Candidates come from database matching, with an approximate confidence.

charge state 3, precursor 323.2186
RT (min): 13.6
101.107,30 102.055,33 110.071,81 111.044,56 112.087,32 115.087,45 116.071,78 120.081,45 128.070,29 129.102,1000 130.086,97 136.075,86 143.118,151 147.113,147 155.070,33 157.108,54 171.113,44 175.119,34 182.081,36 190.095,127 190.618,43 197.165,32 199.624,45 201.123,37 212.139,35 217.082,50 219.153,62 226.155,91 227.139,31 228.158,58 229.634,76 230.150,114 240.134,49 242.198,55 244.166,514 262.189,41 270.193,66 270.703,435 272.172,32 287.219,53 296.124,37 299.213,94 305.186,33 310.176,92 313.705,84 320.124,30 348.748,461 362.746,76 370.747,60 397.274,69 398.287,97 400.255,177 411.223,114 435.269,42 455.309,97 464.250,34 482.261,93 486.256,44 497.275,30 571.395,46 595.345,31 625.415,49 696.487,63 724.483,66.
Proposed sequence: RIKGIGVPK - very strong, 99%
Elemental formula: C44H82N14O10
Calculated mass: 966.6338 Da
Mass error: +0.1 ppm
Intensity explained: 45%
Backbone bonds with an ion: 7 of 8
Organism: Homo sapiens
Order not shown by the fragments: R1-I2
Peak identities: 101.107 Imm-K | 112.087 Imm-R-NH3 | 129.102 y(1)-H2O | 130.086 y(1)-NH3 | 147.113 y(1) | 219.153 b(4)-H2O++ | 226.155 y(2)-H2O | 227.139 y(2)-NH3 | 228.158 b(4)++ | 242.198 a(2) | 244.166 y(2) | 270.193 b(2) | 362.746 b(7)++ | 398.287 b(3) | 400.255 y(4) | 455.309 b(4) | 625.415 b(6) | 696.487 a(7) | 724.483 b(7)

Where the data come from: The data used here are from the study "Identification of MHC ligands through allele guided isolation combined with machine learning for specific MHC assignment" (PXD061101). The sample analysed here came from Homo sapiens. The sample: strain: LP-1; material: cell line MHC class I immunopeptides; extract: sequential acetonitrile elution (mix). Protease: none. MS instrument: Q Exactive | fragmentation: HCD.